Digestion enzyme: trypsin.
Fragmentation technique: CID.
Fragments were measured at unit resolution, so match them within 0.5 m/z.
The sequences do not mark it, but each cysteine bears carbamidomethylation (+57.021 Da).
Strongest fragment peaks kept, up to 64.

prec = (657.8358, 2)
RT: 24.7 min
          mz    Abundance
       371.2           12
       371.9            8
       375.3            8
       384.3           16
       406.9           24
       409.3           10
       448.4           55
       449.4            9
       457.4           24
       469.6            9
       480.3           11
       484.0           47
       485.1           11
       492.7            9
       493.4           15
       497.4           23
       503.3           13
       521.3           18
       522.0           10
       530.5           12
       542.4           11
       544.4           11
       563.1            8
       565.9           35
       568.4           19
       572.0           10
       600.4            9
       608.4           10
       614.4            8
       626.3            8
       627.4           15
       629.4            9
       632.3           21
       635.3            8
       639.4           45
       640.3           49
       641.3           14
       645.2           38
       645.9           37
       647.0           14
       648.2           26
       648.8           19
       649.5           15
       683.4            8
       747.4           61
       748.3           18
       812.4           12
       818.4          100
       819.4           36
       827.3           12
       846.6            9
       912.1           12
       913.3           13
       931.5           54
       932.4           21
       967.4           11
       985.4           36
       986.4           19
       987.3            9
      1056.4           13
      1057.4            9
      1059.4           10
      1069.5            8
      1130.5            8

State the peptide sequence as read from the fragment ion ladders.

The precursor sits at m/z 657.8358 with charge 2+, so the neutral mass is 1313.657 Da.

y series, read from the C-terminus, starting from water plus a proton (19.018):
y? 375.3: +356.3 = residues not identified by this step
y? 503.3: +128.0 = K/Q
y? 632.3: +129.0 = E
y? 747.4: +115.1 = D
y? 818.4: +71.0 = A
y? 931.5: +113.1 = L/I
y? 1059.4: +127.9 = K/Q
y? 1130.5: +71.1 = A
From the last y ion to the whole peptide (MH+): 184.2 = tentatively A + L/I, or P + S, order unknown

The b ladder begins at 1.007 (a proton) and is read from the N-terminus:
b? 384.3: +383.3 = residues not identified by this step
b? 497.4: +113.1 = L/I
b? 568.4: +71.0 = A
b? 683.4: +115.0 = D
b? 812.4: +129.0 = E
b? 1069.5: +257.1 = tentatively A + W, or C(+57.02) + P, or E + K/Q, or R + T, order unknown
Step from the last b ion to MH+ less water: 227.2 = tentatively A + R, or K/Q + V, or L/I + N, order unknown

Joining the ladders at b 1069.5 and y 375.3: 129.1 = E

Reading, N- to C-terminus: [184.2 Da]A(K/Q)LADE(K/Q)E[227.2 Da] (unresolved stretches are given as masses). Each L may be isoleucine.

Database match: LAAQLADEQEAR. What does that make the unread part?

LA accounts for the 184.2 gap (calc. 184.121).
AR accounts for the 227.2 gap (calc. 227.138).
Whole peptide: calculated 1313.658 Da, measured 1313.657.

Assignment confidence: 99%
Assignments: 375.3 = y3+ | 384.3 = b4+ | 480.3 = b5-NH3+ | 497.4 = b5+ | 503.3 = y4+ | 530.5 = y9++ | 565.9 = y10++ | 568.4 = b6+ | 632.3 = y5+ | 648.8 = precursor-H2O++ | 683.4 = b7+ | 747.4 = y6+ | 748.3 = y6+ isotope | 812.4 = b8+ | 818.4 = y7+ | 819.4 = y7+ isotope | 931.5 = y8+ | 932.4 = y8+ isotope | 1059.4 = y9+ | 1069.5 = b10+ | 1130.5 = y10+